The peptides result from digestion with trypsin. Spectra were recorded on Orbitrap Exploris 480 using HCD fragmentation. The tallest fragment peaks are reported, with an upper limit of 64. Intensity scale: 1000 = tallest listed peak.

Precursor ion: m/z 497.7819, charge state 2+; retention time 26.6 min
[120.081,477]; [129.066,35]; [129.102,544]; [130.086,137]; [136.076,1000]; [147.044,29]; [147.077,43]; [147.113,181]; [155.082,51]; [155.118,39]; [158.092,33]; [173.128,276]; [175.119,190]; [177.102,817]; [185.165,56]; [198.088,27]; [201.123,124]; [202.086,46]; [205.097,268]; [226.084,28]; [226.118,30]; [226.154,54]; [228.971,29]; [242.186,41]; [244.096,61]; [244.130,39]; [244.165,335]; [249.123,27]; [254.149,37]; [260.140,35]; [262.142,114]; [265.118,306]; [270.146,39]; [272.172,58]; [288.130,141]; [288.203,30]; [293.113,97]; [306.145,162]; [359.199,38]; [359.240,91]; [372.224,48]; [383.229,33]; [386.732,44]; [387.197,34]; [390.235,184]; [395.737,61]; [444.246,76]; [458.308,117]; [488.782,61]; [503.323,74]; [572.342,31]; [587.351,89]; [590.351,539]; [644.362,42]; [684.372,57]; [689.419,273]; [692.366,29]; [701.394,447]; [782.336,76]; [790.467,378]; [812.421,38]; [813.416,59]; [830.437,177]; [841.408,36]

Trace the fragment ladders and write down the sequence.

Since the precursor at m/z 497.7819 has charge 2+, its neutral mass is 993.549 Da.

Series: y; read from: C-terminus; start: water plus a proton (19.018):
y1 147.113: +128.095 = K
y2 262.142: +115.029 = D
y3 390.235: +128.093 = K
y4 503.323: +113.088 = L/I
y5 590.351: +87.028 = S
y6 689.419: +99.068 = V
y7 790.467: +101.048 = T
Interval from the last y ion to the full peptide (MH+): 204.09 = possibly F + G

From a start of one proton (1.007), the b ions read from the N-terminal end:
b2 205.097: +204.090 = possibly F + G
b3 306.145: +101.048 = T

Putting the steps together: [204.090]TVSLKDK. This is not a full sequence. Read L as L or I.

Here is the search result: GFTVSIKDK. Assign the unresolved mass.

The gap of 204.090 is GF, calculated 204.090.
Its calculated mass is 993.549 Da, and the precursor gives 993.549.

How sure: firm
Peak assignments: 120.08 = imm. F | 129.10 = y1-H2O | 130.09 = y1-NH3 | 147.11 = y1 | 173.13 = int TV-CO | 177.10 = a2 | 201.12 = int TV | 205.10 = b2 | 242.19 = int IK | 244.13 = y2-H2O | 249.12 = int FT | 262.14 = y2 | 306.15 = b3 | 372.22 = y3-H2O | 386.73 = y7-H2O++ | 390.24 = y3 | 395.74 = y7++ | 444.25 = int SIKD | 503.32 = y4 | 572.34 = y5-H2O | 590.35 = y5 | 689.42 = y6 | 790.47 = y7 | 830.44 = b8-H2O